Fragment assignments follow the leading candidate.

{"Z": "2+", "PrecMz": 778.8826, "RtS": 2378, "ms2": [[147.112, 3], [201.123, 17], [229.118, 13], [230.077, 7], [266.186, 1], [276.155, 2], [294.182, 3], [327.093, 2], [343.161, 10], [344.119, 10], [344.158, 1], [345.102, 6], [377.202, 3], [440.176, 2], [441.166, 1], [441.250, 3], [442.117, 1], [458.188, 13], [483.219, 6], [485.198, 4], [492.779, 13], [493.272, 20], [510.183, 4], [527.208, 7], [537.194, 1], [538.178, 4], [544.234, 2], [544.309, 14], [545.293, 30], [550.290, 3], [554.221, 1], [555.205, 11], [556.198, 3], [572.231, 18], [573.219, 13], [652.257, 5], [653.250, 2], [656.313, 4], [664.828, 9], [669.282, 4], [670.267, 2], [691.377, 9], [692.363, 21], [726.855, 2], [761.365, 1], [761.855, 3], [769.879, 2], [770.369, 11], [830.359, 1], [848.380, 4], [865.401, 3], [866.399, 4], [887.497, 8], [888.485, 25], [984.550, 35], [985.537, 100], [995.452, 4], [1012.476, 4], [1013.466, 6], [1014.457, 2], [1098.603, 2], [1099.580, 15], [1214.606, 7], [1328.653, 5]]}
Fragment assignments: y1 = 147.112 | a2 = 201.123 | b2 = 229.118 | int(ND) = 230.077 | y2 = 276.155 | int(PPV) = 294.182 | b3 = 343.161 | int(NDN) = 344.119 | y3 = 377.202 | b4-18 = 440.176 | b4-17 = 441.166 | int(PPVF) = 441.250 | b4 = 458.188 | y9^2 = 493.272 | a5 = 544.234 | y5 = 545.293 | y10^2 = 550.290 | b5-18 = 554.221 | b5-17 = 555.205 | b5 = 572.231 | b6-17 = 652.257 | y12-17^2 = 656.313 | y12^2 = 664.828 | b6 = 669.282 | y6 = 692.363 | prec-18^2 = 769.879 | prec-17^2 = 770.369 | b8-17 = 848.380 | b8 = 865.401 | y8 = 888.485 | y9 = 985.537 | b9-17 = 995.452 | b9 = 1012.476 | y10 = 1099.580 | y11 = 1214.606 | y12 = 1328.653
Proposed peptide: DINDNPPVFPATQ(+0.98)K 99%
Chemical formula: C69H105N17O24 | Precursor error: -0.8 ppm | Cleavages seen: 10 of 13

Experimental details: Organism of origin: Homo sapiens. Digestion was done with trypsin. Fragment ions were generated by HCD.